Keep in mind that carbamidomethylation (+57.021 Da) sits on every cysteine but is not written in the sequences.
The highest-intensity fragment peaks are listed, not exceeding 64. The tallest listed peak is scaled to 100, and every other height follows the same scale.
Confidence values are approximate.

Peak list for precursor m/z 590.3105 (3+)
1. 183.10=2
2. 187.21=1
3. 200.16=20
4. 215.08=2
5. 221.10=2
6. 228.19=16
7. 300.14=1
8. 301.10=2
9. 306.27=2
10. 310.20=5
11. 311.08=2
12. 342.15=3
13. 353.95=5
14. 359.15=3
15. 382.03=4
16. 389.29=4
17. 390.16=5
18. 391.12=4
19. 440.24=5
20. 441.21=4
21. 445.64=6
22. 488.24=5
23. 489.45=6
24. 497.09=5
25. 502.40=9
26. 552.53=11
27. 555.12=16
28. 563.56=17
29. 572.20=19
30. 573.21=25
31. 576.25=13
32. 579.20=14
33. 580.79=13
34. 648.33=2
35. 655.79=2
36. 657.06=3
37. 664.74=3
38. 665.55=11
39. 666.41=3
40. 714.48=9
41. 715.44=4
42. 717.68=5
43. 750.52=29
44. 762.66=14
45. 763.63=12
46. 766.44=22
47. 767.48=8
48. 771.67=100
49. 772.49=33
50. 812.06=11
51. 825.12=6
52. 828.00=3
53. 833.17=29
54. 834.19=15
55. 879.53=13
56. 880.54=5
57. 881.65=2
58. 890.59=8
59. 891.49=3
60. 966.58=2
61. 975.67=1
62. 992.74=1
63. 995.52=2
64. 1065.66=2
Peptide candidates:
1. NINVQDALLTNQLYK and a sodium ion in place of a proton (+21.982 Da), position not fixed by the fragments, 0.90
From protein: Transcription regulatory protein SNF2 (SNF2, P22082); Protein positions: 573-587; Species: Saccharomyces cerevisiae
Fragment ions:
- a2, 200.16
- b2, 228.19
- y2, 310.20
- b3, 342.15
- b7++, 389.29
- y7++, 440.24
- y8++, 497.09
- b9++, 502.40
- y5-NH3, 648.33
- y12++, 714.48
- y13-H2O++, 762.66
- y6, 766.44
- y6 isotope, 767.48
- y13++, 771.67
- b14++, 812.06
- y14++, 828.00
- y7, 879.53
- y7 isotope, 880.54
- b8, 890.59
- b8 isotope, 891.49

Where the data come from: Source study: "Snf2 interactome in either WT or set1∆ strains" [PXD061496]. Species of origin: Saccharomyces cerevisiae. Sample details: material: Snf2-GFP affinity purification; extract: GFP nanobody pull-down, in-gel trypsin digest. Protease for the digest: trypsin. Instrument used: Orbitrap Fusion. The fragment scans are low resolution (about ±0.5 m/z).